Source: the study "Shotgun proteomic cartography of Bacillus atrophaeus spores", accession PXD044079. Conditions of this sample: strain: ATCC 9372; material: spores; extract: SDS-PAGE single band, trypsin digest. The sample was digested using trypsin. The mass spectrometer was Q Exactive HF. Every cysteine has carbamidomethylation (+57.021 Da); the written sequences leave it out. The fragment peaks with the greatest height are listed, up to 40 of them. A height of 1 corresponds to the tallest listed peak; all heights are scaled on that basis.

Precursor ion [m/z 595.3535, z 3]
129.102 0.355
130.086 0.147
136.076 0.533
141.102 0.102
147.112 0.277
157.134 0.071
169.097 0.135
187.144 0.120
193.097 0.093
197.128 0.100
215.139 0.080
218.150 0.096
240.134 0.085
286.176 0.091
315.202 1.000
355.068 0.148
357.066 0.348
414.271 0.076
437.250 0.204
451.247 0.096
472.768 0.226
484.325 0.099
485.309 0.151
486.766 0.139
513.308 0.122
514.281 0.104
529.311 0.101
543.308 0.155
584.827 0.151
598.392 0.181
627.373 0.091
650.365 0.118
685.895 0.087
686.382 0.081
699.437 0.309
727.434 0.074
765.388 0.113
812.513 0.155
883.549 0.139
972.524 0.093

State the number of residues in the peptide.
The peptide is 17 residues long.

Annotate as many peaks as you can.
m/z 147.11: y1 +K
m/z 218.15: y2 +A
m/z 315.20: y3 +P
m/z 414.27: y4 +V
m/z 485.31: y5 +A
m/z 598.39: y6 +I
m/z 699.44: y7 +T
m/z 812.51: y8 +L
m/z 883.55: y9 +A
m/z 513.31: b4
m/z 451.25: b8^2
m/z 972.52: b9 +A
m/z 486.77: b9^2
m/z 543.31: b10^2 +L
m/z 650.37: b12^2 +TI
m/z 685.90: b13^2 +A
m/z 129.10: y1-H2O
m/z 130.09: y1-NH3
m/z 627.37: y13-H2O^2
m/z 584.83: b11-H2O^2
m/z 141.10: int PA-CO
m/z 169.10: int PA
m/z 187.14: int LT-CO
m/z 197.13: int VP
m/z 215.14: int LT
m/z 286.18: int ALT
m/z 136.08: immonium Y

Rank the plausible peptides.
  DRLKPAGYALTIAVPAK 99%

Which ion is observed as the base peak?
That's y3 at m/z 315.202, in other words the last 3 residues (PAK), charge 1+.

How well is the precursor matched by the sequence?
Using the theoretical m/z of 595.3525, one obtains an error of +1.7 ppm.